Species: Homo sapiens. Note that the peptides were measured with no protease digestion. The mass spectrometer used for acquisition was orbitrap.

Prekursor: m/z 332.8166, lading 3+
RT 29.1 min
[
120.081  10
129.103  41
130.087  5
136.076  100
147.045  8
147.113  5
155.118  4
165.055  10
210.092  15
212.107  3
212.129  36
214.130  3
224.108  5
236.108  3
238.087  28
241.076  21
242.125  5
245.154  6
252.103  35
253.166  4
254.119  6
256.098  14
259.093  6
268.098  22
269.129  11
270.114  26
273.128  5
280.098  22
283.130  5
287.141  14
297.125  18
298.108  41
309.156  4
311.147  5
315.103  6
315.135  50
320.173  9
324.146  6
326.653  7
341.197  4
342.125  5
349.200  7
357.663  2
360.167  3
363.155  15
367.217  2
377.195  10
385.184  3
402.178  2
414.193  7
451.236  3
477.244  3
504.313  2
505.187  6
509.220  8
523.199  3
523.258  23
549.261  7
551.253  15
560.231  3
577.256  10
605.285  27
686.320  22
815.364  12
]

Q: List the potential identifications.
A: YRGPCHTY (0.99)

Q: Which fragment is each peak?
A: immonium Y 136.076 | y2 283.130 | b2 320.173 | internal CHT 342.125 | a3 349.200 | b6²⁺ 357.663 | b3-NH3 360.167 | b3 377.195 | y3-H2O 402.178 | internal RGPC 414.193 | y4-H2O 505.187 | y4 523.199 | a5 549.261 | b5-NH3 560.231 | b5 577.256 | b7 815.364

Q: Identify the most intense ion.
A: The identity of the m/z 136.076 peak is immonium Y: the immonium ion of tyrosine.

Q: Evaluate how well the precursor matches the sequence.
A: The theoretical value, m/z 332.8167, yields a relative error of -0.4 ppm.

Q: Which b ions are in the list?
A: b2, b3, b5, b6 and b7.

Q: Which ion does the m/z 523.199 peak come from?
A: Peak m/z 523.199 -> y4: the last 4 residues (CHTY), charge 1+.